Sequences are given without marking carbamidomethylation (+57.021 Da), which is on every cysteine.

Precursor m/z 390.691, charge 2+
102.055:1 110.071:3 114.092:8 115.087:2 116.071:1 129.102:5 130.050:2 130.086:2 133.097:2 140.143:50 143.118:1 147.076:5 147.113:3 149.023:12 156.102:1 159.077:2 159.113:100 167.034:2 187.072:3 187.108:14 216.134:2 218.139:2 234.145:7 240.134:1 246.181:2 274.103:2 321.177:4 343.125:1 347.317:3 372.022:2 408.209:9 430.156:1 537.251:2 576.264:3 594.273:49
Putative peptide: SVGESSSK
How sure: confident
Not ruled out: -
PTMs: none
Formula: C30H53N9O15
Theoretical neutral mass: 779.3661 Da
Matched intensity: 67%
Protein: Keratin, type I cytoskeletal 10 (KRT10, P13645)
Taxon: Homo sapiens
Neutral mass: 779.367 Da
Residues the ladder does not order: S1-V2
Peaks accounted for:
102.06	imm E
129.10	y1-H2O
130.09	y1-NH3
147.11	y1
159.08	internal GE-CO
159.11	a2
187.07	internal GE
187.11	b2
216.13	a3
234.15	y2
274.10	internal GES
321.18	y3
408.21	y4
537.25	y5
576.26	y6-H2O
594.27	y6

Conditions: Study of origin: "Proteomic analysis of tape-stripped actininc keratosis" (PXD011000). Organism: Homo sapiens. Recorded for this sample: material: skin stratum corneum (tape strip); clinical group: normal skin. Peptides were generated by digestion with trypsin. MS instrument: Q Exactive | fragmentation: HCD.